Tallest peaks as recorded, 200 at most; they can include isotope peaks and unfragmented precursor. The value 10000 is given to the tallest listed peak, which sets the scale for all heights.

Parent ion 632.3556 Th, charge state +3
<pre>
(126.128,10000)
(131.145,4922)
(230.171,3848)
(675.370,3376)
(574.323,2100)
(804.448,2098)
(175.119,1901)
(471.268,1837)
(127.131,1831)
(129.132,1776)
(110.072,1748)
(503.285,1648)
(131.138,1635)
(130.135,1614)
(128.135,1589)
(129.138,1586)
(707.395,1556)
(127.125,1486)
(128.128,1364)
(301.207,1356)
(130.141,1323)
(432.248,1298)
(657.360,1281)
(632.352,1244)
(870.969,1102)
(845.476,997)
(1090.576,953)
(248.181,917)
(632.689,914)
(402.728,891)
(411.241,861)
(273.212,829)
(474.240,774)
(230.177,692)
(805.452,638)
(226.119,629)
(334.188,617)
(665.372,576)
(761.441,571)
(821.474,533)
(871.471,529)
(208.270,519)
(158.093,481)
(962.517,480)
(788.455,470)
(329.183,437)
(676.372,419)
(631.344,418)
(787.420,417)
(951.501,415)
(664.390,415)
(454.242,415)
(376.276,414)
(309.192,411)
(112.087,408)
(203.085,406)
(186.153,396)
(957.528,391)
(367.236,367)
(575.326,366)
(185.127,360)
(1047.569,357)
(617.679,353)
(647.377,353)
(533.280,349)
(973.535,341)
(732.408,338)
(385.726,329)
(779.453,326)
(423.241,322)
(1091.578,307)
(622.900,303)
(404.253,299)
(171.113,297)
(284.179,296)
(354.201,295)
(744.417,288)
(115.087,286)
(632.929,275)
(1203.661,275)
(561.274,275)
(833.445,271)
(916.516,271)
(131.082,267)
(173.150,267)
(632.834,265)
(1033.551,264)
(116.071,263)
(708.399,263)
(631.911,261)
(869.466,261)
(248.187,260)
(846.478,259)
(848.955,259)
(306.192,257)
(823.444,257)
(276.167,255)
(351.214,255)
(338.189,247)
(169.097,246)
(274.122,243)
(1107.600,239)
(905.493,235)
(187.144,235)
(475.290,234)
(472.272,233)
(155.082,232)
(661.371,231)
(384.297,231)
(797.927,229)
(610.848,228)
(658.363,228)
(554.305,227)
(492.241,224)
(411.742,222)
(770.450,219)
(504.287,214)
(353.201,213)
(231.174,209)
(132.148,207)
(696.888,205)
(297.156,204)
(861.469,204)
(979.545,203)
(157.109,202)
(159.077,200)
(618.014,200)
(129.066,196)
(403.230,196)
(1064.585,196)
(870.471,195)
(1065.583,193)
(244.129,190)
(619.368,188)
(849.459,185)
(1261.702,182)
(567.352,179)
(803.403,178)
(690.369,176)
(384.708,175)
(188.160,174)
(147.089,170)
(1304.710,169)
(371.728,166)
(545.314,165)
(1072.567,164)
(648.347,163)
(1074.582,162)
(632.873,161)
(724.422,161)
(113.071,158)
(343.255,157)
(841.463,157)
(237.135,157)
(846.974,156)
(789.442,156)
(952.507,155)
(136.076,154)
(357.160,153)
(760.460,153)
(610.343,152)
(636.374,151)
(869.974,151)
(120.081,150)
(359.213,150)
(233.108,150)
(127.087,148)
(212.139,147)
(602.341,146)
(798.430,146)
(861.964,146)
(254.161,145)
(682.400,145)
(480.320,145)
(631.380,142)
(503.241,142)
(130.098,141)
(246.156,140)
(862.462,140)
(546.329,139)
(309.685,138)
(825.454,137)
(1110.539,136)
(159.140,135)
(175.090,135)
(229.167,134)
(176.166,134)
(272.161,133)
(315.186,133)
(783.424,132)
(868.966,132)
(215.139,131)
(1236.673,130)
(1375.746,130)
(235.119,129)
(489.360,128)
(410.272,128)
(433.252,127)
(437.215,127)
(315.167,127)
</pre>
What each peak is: 175.119 y1 +R, 246.156 y2 +A, 471.268 y4 +PQ, 724.422 y6 +PR, 821.474 y7 +P, 411.241 y7++, 979.545 y9 +GT, 1107.600 y11 +GA, 554.305 y11++, 610.848 y12++ +L, 661.371 y13++ +T, 696.888 y14++ +A, 732.408 y15++ +A, 797.927 y16++ +M, 301.207 b1 +[TMT6plex]-A, 432.248 b2 +M, 503.285 b3 +A, 574.323 b4 +A, 675.370 b5 +T, 788.455 b6 +L, 845.476 b7 +G, 916.516 b8 +A, 973.535 b9 +G, 1074.582 b10 +T, 825.454 b15++, 157.109 y1-H2O, 158.093 y1-NH3, 454.242 y4-NH3, 610.343 y5-NH3, 707.395 y6-NH3, 354.201 y6-NH3++, 804.448 y7-NH3, 402.728 y7-NH3++, 905.493 y8-NH3, 962.517 y9-NH3, 1033.551 y10-NH3, 1090.576 y11-NH3, 1203.661 y12-NH3, 1304.710 y13-NH3, 1375.746 y14-NH3, 657.360 b5-H2O, 770.450 b6-H2O, 273.212 a1, 404.253 a2, 475.290 a3, 546.329 a4, 647.377 a5, 760.460 a6, 632.352 precursor+++, 129.066 internal-GA, 131.082 internal-GT-CO, 159.077 internal-GT, 171.113 internal-LG, 175.090 internal-MA-CO, 187.144 internal-TL-CO, 203.085 internal-MA, 215.139 internal-TL, 226.119 internal-PQ, 244.129 internal-AAT, 254.161 internal-PR, 272.161 internal-TLG, 274.122 internal-MAA, 297.156 internal-PQA, 351.214 internal-PPR, 112.087 imm(R-NH3), 230.171 cleaved tag, 126.128 reporter ion, 127.125 reporter ion, 127.131 reporter ion, 128.128 reporter ion, 128.135 reporter ion, 129.132 reporter ion, 129.138 reporter ion, 130.135 reporter ion, 130.141 reporter ion, 131.138 reporter ion, 131.145 reporter ion, 132.148 reporter ion isotope, 231.174 cleaved tag isotope, 403.230 y7-NH3++ isotope, 411.742 y7++ isotope, 433.252 b2 isotope, 472.272 y4 isotope, 504.287 b3 isotope, 575.326 b4 isotope, 632.689 precursor+++ isotope, 658.363 b5-H2O isotope, 676.372 b5 isotope, 708.399 y6-NH3 isotope, 798.430 y16++ isotope, 805.452 y7-NH3 isotope, 846.478 b7 isotope, 1091.578 y11-NH3 isotope
Plausible peptides:
1. [TMT6plex]-AMAATLGAGTPPRPQAR (firm)
Molecular formula: C78[13C]4H140N25[15N]O23S
Monoisotopic mass: 1894.0410 Da
Intensity explained: 72%
Cleavages seen: 14 of 16
Organism: Homo sapiens
Measured neutral mass: 1894.045 Da

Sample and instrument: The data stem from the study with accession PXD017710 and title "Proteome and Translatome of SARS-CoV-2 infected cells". The sample is from Homo sapiens. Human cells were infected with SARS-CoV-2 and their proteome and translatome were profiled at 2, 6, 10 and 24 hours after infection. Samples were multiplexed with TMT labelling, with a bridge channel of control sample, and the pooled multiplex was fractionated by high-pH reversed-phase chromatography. Sample details: run type: fraction series; material: cells; fraction: 8. The proteins were cleaved with trypsin. Mass spectrometer Q Exactive HF, fragmentation HCD.